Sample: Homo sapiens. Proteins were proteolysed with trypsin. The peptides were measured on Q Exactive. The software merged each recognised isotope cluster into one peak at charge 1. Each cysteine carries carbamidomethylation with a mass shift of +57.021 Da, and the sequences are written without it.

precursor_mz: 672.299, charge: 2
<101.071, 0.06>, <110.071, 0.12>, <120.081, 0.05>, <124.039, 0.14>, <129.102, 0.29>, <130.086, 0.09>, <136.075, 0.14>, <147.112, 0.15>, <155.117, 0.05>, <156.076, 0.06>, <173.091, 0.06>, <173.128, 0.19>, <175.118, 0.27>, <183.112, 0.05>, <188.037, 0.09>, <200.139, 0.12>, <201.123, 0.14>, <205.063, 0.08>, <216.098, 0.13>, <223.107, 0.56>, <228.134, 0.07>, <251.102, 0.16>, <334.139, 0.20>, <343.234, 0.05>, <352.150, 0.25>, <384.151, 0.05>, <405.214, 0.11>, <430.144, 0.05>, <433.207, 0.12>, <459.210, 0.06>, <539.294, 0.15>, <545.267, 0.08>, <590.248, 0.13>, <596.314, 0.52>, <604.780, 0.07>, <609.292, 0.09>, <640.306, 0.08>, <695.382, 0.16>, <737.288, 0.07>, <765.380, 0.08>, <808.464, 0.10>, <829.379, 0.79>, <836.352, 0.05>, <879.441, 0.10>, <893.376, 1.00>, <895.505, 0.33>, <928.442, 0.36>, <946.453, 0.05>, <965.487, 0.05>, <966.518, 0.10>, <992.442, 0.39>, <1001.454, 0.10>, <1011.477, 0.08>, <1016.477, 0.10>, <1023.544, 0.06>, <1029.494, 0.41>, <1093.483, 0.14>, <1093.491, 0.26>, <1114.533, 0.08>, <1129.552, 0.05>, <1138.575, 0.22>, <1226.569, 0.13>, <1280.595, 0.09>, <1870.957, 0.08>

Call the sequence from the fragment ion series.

Since the precursor at m/z 672.299 has charge 2+, its neutral mass is 1342.583 Da.

y series, read from the C-terminus, starting from water plus a proton (19.018):
y1 175.118: +156.100 = R
y3 459.210: +284.092 = a gap (could be H + M(+15.99), in either order)
y4 590.248: +131.038 = M
y5 737.288: +147.040 = M(+15.99)
y6 836.352: +99.064 = V
y7 893.376: +57.024 = G
y8 992.442: +99.066 = V
y9 1093.491: +101.049 = T
Delta mass, final y ion to intact peptide (MH+): 250.10 = a gap (could be S + Y, in either order)

We read the b series from the N-terminus, starting from a proton (1.007):
b2 251.102: +250.095 = a gap (could be S + Y, in either order)
b3 352.150: +101.048 = T

Partial sequence: <gap 250.095>TVGVM(+15.99)M<gap 284.092>R.

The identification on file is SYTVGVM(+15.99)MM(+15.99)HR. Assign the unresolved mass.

- SY: calculated 250.095, observed 250.095
- M(+15.99)H: calculated 284.094, observed 284.092
Calculated mass 1342.583 Da; observed 1342.583 Da.

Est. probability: 0.90
Other contenders: SYTVGVMM(+15.99)M(+15.99)HR (0.05)
Peak assignments under the best match:
893.376 y7+
829.379 y7-CH4SO+
223.107 a2+
1029.494 y9-CH4SO+
992.442 y8+
928.442 y8-CH4SO+
175.118 y1+
1093.491 y9+
352.150 b3+
334.139 b3-H2O+
251.102 b2+
136.075 imm(Y)
590.248 y4+
433.207 b4-H2O+
110.071 imm(H)
737.288 y5+
459.210 y3+
836.352 y6+